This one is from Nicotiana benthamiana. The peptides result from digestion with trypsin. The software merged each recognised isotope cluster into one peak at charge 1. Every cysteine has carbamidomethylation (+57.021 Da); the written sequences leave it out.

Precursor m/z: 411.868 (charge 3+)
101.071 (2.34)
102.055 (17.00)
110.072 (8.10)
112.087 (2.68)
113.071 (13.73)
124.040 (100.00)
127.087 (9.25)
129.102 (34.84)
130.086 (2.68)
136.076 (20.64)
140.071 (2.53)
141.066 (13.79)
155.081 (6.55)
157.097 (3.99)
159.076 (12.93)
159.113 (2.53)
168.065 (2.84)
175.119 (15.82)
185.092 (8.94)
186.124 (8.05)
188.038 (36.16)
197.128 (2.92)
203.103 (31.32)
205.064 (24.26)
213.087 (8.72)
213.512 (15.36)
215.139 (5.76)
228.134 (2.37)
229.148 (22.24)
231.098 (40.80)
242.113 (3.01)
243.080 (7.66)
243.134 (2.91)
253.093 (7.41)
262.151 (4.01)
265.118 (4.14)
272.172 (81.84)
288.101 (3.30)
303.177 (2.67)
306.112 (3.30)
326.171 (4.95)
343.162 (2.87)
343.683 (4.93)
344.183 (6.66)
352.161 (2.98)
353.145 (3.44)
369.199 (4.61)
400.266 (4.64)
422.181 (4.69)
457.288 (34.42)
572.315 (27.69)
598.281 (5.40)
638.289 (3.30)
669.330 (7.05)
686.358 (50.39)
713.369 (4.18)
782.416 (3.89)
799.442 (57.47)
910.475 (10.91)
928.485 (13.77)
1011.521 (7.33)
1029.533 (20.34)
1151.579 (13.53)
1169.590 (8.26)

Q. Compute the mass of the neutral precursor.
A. With 1.00728 as the proton mass, (m/z − 1.00728) × 3 = 1232.582 Da.

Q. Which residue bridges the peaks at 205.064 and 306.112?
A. Gap of 101.048 observed, consistent with residue mass 101.048 for threonine (T).

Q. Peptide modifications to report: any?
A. Yes - oxidation on M2.

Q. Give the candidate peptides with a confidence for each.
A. GM[Oxidation]TELNDGKPR [99%]

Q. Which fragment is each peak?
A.
102.055 immonium E
112.087 immonium R-NH3
141.066 b_2-CH4SO
175.119 y_1
186.124 internal GK
203.103 internal TE-CO
205.064 b_2
213.087 internal TE-H2O
215.139 internal EL-CO
228.134 internal LN
229.148 y_4^2+
231.098 internal TE
242.113 b_3-CH4SO
243.134 internal EL
272.172 y_2
288.101 b_3-H2O
306.112 b_3
326.171 internal TEL-H2O
343.162 internal LND
343.683 y_6^2+
344.183 internal TEL
400.266 y_3
457.288 y_4
572.315 y_5
598.281 b_6-CH4SO
669.330 y_6-NH3
686.358 y_6
782.416 y_7-NH3
799.442 y_7
910.475 y_8-H2O
928.485 y_8
1011.521 y_9-H2O
1029.533 y_9

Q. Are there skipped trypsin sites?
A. No.